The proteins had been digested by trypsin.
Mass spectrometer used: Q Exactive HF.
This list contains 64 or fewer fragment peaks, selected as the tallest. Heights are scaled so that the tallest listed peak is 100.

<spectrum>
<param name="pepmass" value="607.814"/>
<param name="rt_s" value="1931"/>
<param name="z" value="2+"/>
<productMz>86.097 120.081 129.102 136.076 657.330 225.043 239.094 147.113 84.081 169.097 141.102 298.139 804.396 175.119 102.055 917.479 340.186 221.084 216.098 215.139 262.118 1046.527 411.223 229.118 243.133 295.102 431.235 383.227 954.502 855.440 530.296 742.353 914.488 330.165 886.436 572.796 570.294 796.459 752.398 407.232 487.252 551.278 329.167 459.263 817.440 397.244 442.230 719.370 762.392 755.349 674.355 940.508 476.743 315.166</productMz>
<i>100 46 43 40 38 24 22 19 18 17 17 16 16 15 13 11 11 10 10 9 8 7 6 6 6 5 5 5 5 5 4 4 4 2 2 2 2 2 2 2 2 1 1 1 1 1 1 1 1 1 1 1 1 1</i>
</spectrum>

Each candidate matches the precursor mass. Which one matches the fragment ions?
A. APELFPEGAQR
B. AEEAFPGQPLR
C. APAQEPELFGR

It's A: APELFPEGAQR. b and y ions that find a matching peak: 10 for A, 1 for B and 3 for C.

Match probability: 99%
Peak assignments: 86.097 is L/I immonium | 102.055 is E immonium | 120.081 is F immonium | 141.102 is a2 | 169.097 is b2 | 175.119 is y1 | 215.139 is int EL-28 | 243.133 is int EL | 298.139 is b3 | 329.167 is y6^2 | 340.186 is int PEL | 383.227 is a4 | 411.223 is b4 | 431.235 is y4 | 487.252 is int PELF | 657.330 is y6 | 804.396 is y7 | 917.479 is y8 | 1046.527 is y9